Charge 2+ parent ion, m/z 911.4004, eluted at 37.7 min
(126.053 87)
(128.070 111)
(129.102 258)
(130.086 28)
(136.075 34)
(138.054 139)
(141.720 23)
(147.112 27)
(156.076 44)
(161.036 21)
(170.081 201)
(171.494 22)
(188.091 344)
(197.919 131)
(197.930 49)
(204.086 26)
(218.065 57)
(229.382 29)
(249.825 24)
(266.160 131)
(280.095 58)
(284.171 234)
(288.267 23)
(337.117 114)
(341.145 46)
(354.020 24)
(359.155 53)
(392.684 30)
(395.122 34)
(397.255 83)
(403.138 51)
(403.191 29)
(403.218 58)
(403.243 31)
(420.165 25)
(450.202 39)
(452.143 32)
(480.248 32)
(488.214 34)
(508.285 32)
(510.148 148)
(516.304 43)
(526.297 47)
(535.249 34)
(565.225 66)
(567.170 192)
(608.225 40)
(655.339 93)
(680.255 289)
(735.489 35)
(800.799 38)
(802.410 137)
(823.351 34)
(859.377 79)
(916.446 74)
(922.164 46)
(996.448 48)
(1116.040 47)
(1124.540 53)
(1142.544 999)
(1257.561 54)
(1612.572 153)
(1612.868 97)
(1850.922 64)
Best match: IGC[Trioxidation]KDDPENFEEIHK (medium, 80%); another sequence or form (very low, 20%)
Measured neutral mass: 1820.786 Da
Marked peaks:
129.102: y1-H2O
130.086: y1-NH3
147.112: y1
266.160: y2-H2O
284.171: y2
337.117: int. GC[Trioxidation]K
341.145: int. PEN
359.155: int. KDD
395.122: int. C[Trioxidation]KD
397.255: y3
450.202: b4
452.143: int. GC[Trioxidation]KD
488.214: int. PENF
508.285: y4-H2O
510.148: int. C[Trioxidation]KDD
526.297: y4
565.225: b5
655.339: y5
680.255: b6
802.410: y6
916.446: y7
1124.540: y9-H2O
1142.544: y9
1257.561: y10

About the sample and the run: The specimen is from Schistosoma mansoni. Sample conditions: material: esophageal fragment of adult worm; time: adult, 45 days after mouse infection. Protease: trypsin. Run on Q Exactive HF.